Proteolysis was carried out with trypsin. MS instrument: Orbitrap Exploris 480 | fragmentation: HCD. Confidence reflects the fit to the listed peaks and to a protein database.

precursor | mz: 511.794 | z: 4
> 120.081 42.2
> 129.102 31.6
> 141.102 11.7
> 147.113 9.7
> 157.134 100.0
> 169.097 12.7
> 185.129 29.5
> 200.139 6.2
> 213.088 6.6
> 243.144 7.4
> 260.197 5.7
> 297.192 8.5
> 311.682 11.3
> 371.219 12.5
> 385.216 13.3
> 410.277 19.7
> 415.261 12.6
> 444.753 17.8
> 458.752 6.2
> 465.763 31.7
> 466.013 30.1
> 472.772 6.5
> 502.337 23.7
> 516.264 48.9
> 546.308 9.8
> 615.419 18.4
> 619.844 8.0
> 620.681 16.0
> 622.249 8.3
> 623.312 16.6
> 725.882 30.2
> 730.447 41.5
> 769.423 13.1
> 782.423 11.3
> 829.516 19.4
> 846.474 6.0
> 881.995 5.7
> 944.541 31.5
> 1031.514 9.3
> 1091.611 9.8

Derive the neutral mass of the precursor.
2043.147 Da, i.e. (m/z − 1.00728) × 4.

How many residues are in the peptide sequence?
It contains 18 residues.

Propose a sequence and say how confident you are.
  ALPAKLPDFFDVDINKLK (99%)

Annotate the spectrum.
imm(F) 120.081 | y1-H2O 129.102 | int. PA-CO 141.102 | y1 147.113 | a2 157.134 | int. PA 169.097 | b2 185.129 | int. AK 200.139 | int. PD 213.088 | int. NK 243.144 | y2 260.197 | int. PAK 297.192 | int. LPAK 410.277 | y7²⁺ 415.261 | y16⁴⁺ 465.763 | y16⁴⁺+i 466.013 | y8²⁺ 472.772 | y4 502.337 | y9²⁺ 546.308 | y5 615.419 | y10²⁺ 619.844 | y16³⁺ 620.681 | int. PDFFD 622.249 | y12²⁺ 725.882 | y6 730.447 | y13²⁺ 782.423 | y7 829.516 | y14²⁺ 846.474 | y15²⁺ 881.995 | y8 944.541 | y9 1091.611